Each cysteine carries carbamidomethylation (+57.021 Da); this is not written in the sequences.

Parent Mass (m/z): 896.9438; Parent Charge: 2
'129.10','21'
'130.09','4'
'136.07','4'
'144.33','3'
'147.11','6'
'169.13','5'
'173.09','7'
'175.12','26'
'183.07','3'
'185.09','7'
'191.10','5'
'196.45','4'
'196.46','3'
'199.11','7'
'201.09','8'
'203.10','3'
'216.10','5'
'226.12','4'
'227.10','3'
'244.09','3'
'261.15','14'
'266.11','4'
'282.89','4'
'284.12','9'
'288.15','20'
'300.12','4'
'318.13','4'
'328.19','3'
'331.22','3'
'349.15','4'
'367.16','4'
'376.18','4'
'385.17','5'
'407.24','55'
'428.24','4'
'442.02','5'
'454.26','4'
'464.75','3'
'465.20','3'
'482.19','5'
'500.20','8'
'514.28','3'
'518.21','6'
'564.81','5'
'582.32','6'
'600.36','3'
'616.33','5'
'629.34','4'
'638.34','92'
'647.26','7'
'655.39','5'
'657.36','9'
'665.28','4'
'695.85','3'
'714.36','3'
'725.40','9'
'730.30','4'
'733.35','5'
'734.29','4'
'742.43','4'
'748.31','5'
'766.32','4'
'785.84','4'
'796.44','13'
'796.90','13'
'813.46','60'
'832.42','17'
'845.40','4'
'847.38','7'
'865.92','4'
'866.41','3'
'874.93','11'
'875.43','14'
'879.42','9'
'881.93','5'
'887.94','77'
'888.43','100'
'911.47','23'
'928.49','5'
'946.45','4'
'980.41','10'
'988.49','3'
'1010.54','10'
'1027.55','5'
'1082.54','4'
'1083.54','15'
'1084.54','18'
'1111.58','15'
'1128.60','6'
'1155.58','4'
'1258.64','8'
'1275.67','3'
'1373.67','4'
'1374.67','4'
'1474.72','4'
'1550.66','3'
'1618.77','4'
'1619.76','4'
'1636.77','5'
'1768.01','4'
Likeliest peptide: EATTDFTVDASPLNRR
Confidence: 0.99
Calculated mass: 1791.8751 Da
Error: -1.2 ppm
Cleavages seen: 12 of 15
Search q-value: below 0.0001
Protein match: Filamin B (FLNB, A0A671XTP3)
Protein positions: 1253-1268
Protein's organism: Sparus aurata
Neutral mass: 1791.873 Da
Fragment annotation: 173.09 -> a2, 175.12 -> y1, 183.07 -> b2-H2O, 185.09 -> internal SP, 201.09 -> b2, 203.10 -> internal TT, 284.12 -> b3-H2O, 300.12 -> internal TTD-H2O, 318.13 -> internal TTD, 331.22 -> y2, 385.17 -> b4-H2O, 428.24 -> y3-NH3, 464.75 -> y8++, 465.20 -> internal TTDF, 500.20 -> b5-H2O, 514.28 -> y9++, 518.21 -> b5, 564.81 -> y10++, 629.34 -> y11-H2O++, 638.34 -> y11++, 647.26 -> b6-H2O, 655.39 -> y5, 665.28 -> b6, 695.85 -> y12++, 725.40 -> y6-NH3, 742.43 -> y6, 748.31 -> b7-H2O, 766.32 -> b7, 796.44 -> y7-NH3, 796.90 -> y14++, 813.46 -> y7, 832.42 -> y15++, 847.38 -> b8-H2O, 887.94 -> prec-H2O++, 888.43 -> prec-NH3++, 911.47 -> y8-NH3, 928.49 -> y8, 980.41 -> b9, 1010.54 -> y9-NH3, 1027.55 -> y9, 1111.58 -> y10-NH3, 1128.60 -> y10, 1258.64 -> y11-NH3, 1275.67 -> y11, 1373.67 -> y12-NH3, 1374.67 -> y12-NH3 isotope, 1474.72 -> y13-NH3, 1618.77 -> b15, 1619.76 -> b15 isotope

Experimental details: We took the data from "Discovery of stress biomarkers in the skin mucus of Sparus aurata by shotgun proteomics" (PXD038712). The sample originates from Sparus aurata. Experimental condition: material: skin mucus; treatment: hypoxia. Protein cleavage by trypsin. Mass spectrometer: Q Exactive.